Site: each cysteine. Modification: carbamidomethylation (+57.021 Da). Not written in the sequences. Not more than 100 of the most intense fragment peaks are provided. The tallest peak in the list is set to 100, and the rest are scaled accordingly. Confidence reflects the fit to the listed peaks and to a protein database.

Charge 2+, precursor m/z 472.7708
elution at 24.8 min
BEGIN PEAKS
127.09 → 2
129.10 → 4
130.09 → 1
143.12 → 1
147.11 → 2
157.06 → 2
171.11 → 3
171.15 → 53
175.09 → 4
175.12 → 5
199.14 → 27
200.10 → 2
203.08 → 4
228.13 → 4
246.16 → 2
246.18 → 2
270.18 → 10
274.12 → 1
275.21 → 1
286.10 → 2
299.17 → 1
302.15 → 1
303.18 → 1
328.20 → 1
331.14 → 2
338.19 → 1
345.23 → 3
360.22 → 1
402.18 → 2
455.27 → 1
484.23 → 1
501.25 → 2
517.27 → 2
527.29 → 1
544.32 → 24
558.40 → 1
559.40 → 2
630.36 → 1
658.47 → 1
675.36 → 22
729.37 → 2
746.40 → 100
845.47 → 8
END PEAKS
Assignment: VVAMAQVAR (confidence 0.99)
Modifications: none
Elemental formula: C40H73N13O11S
Precursor error: -0.3 ppm
Intensity explained: 90%
Bonds covered: 7 of 8
Residues the ladder does not order: A5-Q6
Labelled peaks: 175.12: y1, 246.16: y2, 345.23: y3, 544.32: y5, 675.36: y6, 338.19: y6(2+), 746.40: y7, 845.47: y8, 199.14: b2, 270.18: b3, 328.20: y3-NH3, 527.29: y5-NH3, 729.37: y7-NH3, 171.15: a2, 143.12: int(VA-CO), 171.11: int(VA), 175.09: int(AM-CO), 200.10: int(AQ), 203.08: int(AM), 228.13: int(QV), 274.12: int(AMA), 299.17: int(AQV), 302.15: int(VAM), 331.14: int(MAQ), 402.18: int(AMAQ)

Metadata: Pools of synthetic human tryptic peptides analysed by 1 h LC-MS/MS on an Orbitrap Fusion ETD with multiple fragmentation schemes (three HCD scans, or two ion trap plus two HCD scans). Recorded for this sample: run type: standard. Which fragmentation method? HCD. No biological sample was used; the peptides were synthesised.